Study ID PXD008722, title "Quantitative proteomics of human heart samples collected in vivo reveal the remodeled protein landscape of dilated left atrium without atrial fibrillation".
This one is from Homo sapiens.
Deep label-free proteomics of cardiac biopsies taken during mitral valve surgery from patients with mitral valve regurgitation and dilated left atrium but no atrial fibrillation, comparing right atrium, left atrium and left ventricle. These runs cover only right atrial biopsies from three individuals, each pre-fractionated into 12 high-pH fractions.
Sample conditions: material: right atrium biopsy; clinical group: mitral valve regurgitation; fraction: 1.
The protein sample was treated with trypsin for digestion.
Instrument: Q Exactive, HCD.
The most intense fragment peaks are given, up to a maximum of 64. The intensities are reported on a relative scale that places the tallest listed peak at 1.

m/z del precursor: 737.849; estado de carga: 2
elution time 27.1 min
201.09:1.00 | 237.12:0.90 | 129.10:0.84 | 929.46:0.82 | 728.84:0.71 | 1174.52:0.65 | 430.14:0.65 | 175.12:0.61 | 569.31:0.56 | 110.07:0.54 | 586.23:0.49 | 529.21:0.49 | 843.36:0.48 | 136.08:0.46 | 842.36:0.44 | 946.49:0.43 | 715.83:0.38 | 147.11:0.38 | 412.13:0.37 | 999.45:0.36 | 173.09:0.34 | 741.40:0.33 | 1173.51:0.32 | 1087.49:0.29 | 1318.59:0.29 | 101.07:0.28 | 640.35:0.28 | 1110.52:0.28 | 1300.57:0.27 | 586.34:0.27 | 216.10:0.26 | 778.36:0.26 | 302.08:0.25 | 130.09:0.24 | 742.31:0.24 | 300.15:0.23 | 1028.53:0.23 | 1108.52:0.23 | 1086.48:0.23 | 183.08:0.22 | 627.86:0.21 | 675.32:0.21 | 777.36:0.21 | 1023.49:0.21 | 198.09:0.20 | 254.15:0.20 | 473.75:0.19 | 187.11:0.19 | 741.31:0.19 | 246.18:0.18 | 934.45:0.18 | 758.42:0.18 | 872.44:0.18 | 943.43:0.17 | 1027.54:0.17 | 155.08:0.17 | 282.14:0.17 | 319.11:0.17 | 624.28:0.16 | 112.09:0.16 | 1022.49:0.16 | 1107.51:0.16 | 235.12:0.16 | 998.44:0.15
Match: C[Pyro-carbamidomethyl]ASQVGMTAPGTRR
Confidence in the match: leaning
Fragment annotation: 101.07 -> imm Q; 112.09 -> imm R-NH3; 175.12 -> y1+; 302.08 -> b3+; 412.13 -> b4-H2O+; 430.14 -> b4+; 473.75 -> y9++; 529.21 -> b5+; 569.31 -> y5-NH3+; 586.23 -> b6+; 586.34 -> y5+; 640.35 -> y6-NH3+; 728.84 -> precursor-H2O++; 741.40 -> y7-NH3+; 758.42 -> y7+; 872.44 -> y8-NH3+; 929.46 -> y9-NH3+; 946.49 -> y9+; 1027.54 -> y10-H2O+; 1028.53 -> y10-NH3+; 1300.57 -> b13+